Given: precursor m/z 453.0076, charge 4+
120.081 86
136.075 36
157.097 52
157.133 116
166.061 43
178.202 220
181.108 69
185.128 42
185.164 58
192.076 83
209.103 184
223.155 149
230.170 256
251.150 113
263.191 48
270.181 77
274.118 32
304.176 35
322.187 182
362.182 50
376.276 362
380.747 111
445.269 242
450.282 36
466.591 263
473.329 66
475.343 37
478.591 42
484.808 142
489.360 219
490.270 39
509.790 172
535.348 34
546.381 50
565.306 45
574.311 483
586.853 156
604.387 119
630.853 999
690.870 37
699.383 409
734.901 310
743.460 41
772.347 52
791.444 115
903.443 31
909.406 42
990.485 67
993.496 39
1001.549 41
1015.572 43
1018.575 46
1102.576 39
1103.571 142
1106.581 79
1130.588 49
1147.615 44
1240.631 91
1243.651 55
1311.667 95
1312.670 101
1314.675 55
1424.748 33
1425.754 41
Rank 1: AGVLAHLEEERDLK(tmt) [confident]
Modifications: a TMT 6/10/11-plex tag on K14; Monoisotopic mass: 1807.9995 Da; Mass error: +1.0 ppm; Share of listed intensity explained: 70%; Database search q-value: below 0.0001
Ion assignments:
- 630.853: y(8)++
- 574.311: y(7)++
- 699.383: y(9)++
- 376.276: y(1)
- 734.901: y(10)++
- 466.591: y(9)+++
- 230.170: tag ion
- 445.269: y(5)++
- 489.360: y(2)
- 209.103: int AH
- 322.187: int LAH
- 509.790: y(6)++
- 223.155: int HL-CO
- 604.387: y(3)
- 157.133: int LA-CO
- 791.444: b(8)
- 251.150: int HL
- 380.747: y(4)++
- 270.181: int GVL
- 181.108: int AH-CO
- 157.097: int GV
- 1130.588: y(7)-NH3
- 1018.575: y(6)
- 565.306: y(7)-H2O++
- 1147.615: y(7)
- 185.128: int LA
- 743.460: y(4)-NH3
- 1001.549: y(6)-NH3
- 490.270: y(10)+++
- 690.870: y(9)-NH3++

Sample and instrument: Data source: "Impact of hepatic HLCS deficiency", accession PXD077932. The sample was sourced from Mus musculus. Conditions of this sample: run type: fraction series; material: liver; genotype: Hlcs floxed; time: 24 h fasted; tmt mix: eGFP-injected control and iCre-injected Hlcs liver knockout; fraction: 23. The enzyme used for digestion was trypsin. The instrument was Orbitrap Fusion Lumos, and the fragmentation method was HCD.